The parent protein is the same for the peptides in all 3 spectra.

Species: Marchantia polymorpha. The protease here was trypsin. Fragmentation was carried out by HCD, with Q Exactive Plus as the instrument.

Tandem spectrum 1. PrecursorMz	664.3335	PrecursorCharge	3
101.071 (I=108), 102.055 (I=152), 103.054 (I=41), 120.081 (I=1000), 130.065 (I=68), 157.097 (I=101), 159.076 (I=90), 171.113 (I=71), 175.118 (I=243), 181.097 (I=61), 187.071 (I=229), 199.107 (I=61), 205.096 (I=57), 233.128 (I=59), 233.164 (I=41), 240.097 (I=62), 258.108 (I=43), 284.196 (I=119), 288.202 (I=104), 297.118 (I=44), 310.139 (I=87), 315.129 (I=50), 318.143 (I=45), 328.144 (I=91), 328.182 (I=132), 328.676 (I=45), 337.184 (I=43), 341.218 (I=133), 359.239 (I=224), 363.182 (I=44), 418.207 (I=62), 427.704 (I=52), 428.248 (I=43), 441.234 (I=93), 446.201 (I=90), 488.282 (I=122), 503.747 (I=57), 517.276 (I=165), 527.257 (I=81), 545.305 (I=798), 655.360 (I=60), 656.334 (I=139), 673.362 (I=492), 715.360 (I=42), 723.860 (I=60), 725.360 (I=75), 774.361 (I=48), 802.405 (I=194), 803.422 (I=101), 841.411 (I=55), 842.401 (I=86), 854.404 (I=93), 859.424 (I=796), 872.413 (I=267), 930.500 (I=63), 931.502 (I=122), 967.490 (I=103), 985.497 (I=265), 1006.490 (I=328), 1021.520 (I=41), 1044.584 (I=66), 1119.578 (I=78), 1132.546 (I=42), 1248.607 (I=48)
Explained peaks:
- 175.118: y1 +R
- 288.202: y2 +L
- 359.239: y3 +A
- 488.282: y4 +E
- 545.305: y5 +G
- 673.362: y6 +Q
- 337.184: y6(2+)
- 802.405: y7 +E
- 859.424: y8 +G
- 1006.490: y9 +F
- 503.747: y9(2+)
- 1119.578: y10 +L
- 723.860: y13(2+) +PTE
- 157.097: b2 +VG
- 872.413: b9
- 985.497: b10 +L
- 656.334: y6-17
- 328.182: y6-18(2+)
- 841.411: y8-18
- 842.401: y8-17
- 527.257: b6-18
- 725.360: b8-18
- 854.404: b9-18
- 967.490: b10-18
- 159.076: int. GE-28
- 171.113: int. PT-28
- 181.097: int. PT-18
- 187.071: int. GE
- 199.107: int. PT
- 205.096: int. FG
- 240.097: int. EQ-18
- 258.108: int. EQ
- 297.118: int. GEQ-18
- 315.129: int. GEQ
- 318.143: int. GPY
- 441.234: int. PTEL
- 101.071: imm(Q)
- 102.055: imm(E)
- 120.081: imm(F)
Proposed sequence: VGAGPYPTELFGEQGEALR
Est. probability: 0.99

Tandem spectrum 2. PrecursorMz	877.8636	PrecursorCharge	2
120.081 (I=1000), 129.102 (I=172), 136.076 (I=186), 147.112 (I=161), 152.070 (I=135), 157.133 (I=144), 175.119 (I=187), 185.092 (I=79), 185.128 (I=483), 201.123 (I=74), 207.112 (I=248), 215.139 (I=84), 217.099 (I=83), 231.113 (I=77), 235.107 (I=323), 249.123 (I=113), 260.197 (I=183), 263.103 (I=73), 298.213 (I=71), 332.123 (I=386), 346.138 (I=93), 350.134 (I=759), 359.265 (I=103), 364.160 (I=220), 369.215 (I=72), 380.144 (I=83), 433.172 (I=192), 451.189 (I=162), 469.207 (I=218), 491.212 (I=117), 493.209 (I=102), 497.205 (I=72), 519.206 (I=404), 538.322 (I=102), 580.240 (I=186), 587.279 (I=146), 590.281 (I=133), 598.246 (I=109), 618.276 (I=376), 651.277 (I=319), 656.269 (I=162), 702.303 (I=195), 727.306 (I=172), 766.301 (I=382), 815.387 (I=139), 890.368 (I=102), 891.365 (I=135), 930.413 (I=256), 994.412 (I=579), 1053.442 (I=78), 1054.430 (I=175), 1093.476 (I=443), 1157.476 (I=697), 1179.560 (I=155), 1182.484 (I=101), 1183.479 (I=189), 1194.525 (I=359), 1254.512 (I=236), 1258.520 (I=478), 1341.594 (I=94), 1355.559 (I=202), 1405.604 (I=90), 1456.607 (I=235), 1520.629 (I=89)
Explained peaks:
- 175.119: y1 +R
- 451.189: y3 +M[Oxidation]E
- 580.240: y4 +E
- 651.277: y5 +A
- 766.301: y6 +D
- 994.412: y8 +DL
- 1157.476: y9 +Y
- 1258.520: y10 +T
- 1405.604: y11 +F
- 1520.629: y12 +D
- 235.107: b2 +FS
- 350.134: b3 +D
- 497.205: b4 +F
- 598.246: b5 +T
- 587.279: y5-64
- 702.303: y6-64
- 815.387: y7-64
- 930.413: y8-64
- 1093.476: y9-64
- 1194.525: y10-64
- 1341.594: y11-64
- 217.099: b2-18
- 332.123: b3-18
- 207.112: a2
- 469.207: a4
- 231.113: int. FT-18
- 249.123: int. FT
- 263.103: int. DF
- 380.144: int. TYD
- 120.081: imm(F)
- 136.076: imm(Y)
Proposed sequence: FSDFTYDLDAEM[Oxidation]ER
Est. probability: 0.99
Likely also present: IALTTAEYYAYEC[Carbamidomethyl]GK (2+, m/z 876.91): y1 147.112, b2 185.128, b3 298.213, y4 493.209, y5 656.269, y6 727.306, y7 890.368

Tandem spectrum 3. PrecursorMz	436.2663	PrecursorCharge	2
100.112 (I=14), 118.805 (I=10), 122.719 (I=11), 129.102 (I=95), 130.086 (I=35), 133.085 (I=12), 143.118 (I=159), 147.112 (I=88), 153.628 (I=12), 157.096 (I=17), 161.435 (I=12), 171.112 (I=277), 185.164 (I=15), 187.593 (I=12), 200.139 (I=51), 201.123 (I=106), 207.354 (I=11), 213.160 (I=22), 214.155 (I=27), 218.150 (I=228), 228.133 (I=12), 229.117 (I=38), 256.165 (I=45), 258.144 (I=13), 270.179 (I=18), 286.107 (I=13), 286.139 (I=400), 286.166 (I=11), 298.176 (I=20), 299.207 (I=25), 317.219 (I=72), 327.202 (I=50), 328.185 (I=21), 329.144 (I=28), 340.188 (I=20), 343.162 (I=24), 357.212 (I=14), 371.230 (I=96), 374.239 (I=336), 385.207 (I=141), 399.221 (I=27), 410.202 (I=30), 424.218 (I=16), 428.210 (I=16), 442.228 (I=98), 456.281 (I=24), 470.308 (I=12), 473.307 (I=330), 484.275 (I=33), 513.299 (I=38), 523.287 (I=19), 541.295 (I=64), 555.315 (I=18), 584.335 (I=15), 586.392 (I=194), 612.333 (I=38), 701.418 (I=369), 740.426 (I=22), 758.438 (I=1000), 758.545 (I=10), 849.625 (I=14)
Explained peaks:
- 147.112: y1 +K
- 218.150: y2 +A
- 317.219: y3 +V
- 374.239: y4 +G
- 473.307: y5 +V
- 586.392: y6 +I
- 701.418: y7 +D
- 758.438: y8 +G
- 171.112: b2 +LG
- 286.139: b3 +D
- 399.221: b4 +I
- 555.315: b6 +VG
- 129.102: y1-18
- 130.086: y1-17
- 200.139: y2-18
- 201.123: y2-17
- 299.207: y3-18
- 357.212: y4-17
- 456.281: y5-17
- 740.426: y8-18
- 143.118: a2
- 258.144: a3
- 371.230: a4
- 157.096: int. VG
- 185.164: int. IV-28
- 213.160: int. IV
- 228.133: int. GVA
- 229.117: int. DI
- 256.165: int. VGV
- 270.179: int. IVG
- 327.202: int. VGVA
- 328.185: int. DIV
- 385.207: int. GDIV
Proposed sequence: LGDIVGVAK
Est. probability: 0.99

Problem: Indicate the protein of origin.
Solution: Adenylosuccinate synthetase, chloroplastic (PURA, A0A176VFQ6).

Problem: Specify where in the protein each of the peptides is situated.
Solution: FSDFTYDLDAEMER (266-279), LGDIVGVAK (349-357), VGAGPYPTELFGEQGEALR (363-381).

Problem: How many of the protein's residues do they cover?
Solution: Of 516 residues, they cover 42 (8%).